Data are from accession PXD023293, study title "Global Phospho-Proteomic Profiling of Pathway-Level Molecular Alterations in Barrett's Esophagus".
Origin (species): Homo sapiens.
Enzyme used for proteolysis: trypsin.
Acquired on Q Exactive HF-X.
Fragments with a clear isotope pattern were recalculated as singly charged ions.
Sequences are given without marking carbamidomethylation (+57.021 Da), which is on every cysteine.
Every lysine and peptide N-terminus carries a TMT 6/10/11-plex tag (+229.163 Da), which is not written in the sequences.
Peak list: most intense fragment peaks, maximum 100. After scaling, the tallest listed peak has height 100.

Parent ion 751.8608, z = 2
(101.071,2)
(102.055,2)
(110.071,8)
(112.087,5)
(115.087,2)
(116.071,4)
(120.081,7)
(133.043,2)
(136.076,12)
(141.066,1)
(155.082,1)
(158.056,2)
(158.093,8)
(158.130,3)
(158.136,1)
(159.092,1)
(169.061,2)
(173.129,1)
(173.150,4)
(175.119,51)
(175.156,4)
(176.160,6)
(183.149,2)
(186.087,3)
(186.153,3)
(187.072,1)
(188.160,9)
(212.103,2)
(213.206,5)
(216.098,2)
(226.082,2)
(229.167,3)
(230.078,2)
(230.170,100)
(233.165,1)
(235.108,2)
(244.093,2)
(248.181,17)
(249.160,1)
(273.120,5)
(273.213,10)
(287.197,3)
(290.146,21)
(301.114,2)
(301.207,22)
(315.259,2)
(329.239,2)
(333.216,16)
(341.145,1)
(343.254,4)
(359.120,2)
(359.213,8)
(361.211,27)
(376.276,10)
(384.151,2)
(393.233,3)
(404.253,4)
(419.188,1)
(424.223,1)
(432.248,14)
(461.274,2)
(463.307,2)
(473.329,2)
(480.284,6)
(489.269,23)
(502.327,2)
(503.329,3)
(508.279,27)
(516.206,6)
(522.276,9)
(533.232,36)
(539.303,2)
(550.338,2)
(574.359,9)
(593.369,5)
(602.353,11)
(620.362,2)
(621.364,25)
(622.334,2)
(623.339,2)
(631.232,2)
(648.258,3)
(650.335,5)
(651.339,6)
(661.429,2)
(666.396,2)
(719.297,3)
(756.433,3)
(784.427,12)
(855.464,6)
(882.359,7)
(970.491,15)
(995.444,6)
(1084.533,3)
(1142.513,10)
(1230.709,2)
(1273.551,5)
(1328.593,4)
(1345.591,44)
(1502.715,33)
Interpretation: MFLYADNEDR
Conf.: 0.99
Modified residues: only the fixed ones; Formula: C63[13C]4H100N15[15N]O21S; Calculated mass: 1501.7074 Da; Precursor mass error: -0.2 ppm; Share of listed intensity explained: 60%; Source protein: Vacuolar protein sorting-associated protein VTA1 homolog (VTA1, Q9NP79); Location: 97-106; Organism: Homo sapiens; Neutral mass: 1501.707 Da
Fragment matches:
m/z 175.119: y1
m/z 290.146: y2
m/z 419.188: y3
m/z 533.232: y4
m/z 648.258: y5
m/z 719.297: y6
m/z 882.359: y7
m/z 995.444: y8
m/z 1142.513: y9
m/z 361.211: b1
m/z 508.279: b2
m/z 621.364: b3
m/z 784.427: b4
m/z 855.464: b5
m/z 970.491: b6
m/z 1084.533: b7
m/z 1328.593: b9
m/z 158.093: y1-NH3
m/z 273.120: y2-NH3
m/z 516.206: y4-NH3
m/z 631.232: y5-NH3
m/z 333.216: a1
m/z 480.284: a2
m/z 593.369: a3
m/z 756.433: a4
m/z 1502.715: p
m/z 187.072: internal-AD
m/z 216.098: internal-NE-CO
m/z 226.082: internal-NE-H2O
m/z 230.078: internal-DN
m/z 235.108: internal-YA
m/z 244.093: internal-NE
m/z 301.114: internal-ADN
m/z 359.120: internal-DNE
m/z 424.223: internal-FLY
m/z 102.055: immonium E
m/z 112.087: immonium R-NH3
m/z 120.081: immonium F
m/z 136.076: immonium Y
m/z 230.170: intact tag